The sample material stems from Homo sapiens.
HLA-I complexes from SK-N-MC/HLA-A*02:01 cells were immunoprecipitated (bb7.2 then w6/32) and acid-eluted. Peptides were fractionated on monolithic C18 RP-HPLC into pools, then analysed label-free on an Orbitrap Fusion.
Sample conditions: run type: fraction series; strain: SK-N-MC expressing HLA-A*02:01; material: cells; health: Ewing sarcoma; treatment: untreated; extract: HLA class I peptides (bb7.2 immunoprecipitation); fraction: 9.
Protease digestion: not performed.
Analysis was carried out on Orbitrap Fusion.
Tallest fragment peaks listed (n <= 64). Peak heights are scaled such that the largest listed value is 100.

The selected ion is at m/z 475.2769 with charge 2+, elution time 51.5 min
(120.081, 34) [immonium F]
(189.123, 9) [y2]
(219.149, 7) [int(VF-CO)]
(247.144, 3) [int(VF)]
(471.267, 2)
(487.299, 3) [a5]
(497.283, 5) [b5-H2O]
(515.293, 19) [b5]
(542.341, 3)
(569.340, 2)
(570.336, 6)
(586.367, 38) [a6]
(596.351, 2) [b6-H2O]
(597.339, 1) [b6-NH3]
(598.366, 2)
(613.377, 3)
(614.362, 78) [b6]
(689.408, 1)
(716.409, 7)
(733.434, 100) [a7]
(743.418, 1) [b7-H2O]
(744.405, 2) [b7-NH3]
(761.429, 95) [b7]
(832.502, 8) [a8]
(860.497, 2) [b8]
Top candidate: RLGSTVFVA [almost certain]
Chemical formula: C43H72N12O12
Error: -0.0 ppm
Share of listed intensity explained: 94%
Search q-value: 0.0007
Order not fixed by the main ion series: R1-T5